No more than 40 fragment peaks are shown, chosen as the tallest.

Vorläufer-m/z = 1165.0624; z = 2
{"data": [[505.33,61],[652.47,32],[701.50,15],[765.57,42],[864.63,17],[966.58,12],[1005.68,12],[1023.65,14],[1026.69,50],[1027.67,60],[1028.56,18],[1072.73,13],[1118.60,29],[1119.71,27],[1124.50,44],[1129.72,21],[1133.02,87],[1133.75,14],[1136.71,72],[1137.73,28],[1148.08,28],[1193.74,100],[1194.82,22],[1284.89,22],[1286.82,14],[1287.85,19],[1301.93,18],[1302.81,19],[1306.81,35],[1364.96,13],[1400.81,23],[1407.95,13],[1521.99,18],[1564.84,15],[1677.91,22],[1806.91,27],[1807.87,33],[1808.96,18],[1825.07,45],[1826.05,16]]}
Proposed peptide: GLVEM(ox)FDNTIGGNTVLM(ox)PFGGK (0.90)
Mods: oxidation on M5 and oxidation on M17; Molecular formula: C102H161N25O33S2; Backbone bonds with an ion: 8 of 21; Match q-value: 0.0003; Measured neutral mass: 2328.110 Da; Order not fixed by the main ion series: G1-D7, G11-T14, P18-K22
Annotation: 505.33 = y5, 652.47 = y6, 765.57 = y7, 864.63 = y8, 1005.68 = b9-H2O, 1023.65 = b9, 1118.60 = b10-H2O, 1136.71 = y11 or b10, 1193.74 = y12, 1194.82 = y12 isotope, 1306.81 = y13, 1407.95 = y14, 1521.99 = y15, 1564.84 = b15, 1677.91 = b16, 1806.91 = b17-H2O, 1807.87 = b17-H2O isotope, 1825.07 = b17, 1826.05 = b17 isotope

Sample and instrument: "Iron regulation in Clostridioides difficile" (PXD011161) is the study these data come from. The biological material was derived from Clostridioides difficile 050-P50-2011. The sample: material: cells (cytoplasmic proteome); genotype: wild type; treatment: high iron; dose: 15 µM iron; time: exponential growth phase; medium: Clostridium difficile minimal medium (CDMM). Digestion enzyme: trypsin. Instrument: LTQ Orbitrap Elite (fragmentation by CID). Fragments were measured at unit resolution, so match them within 0.5 m/z.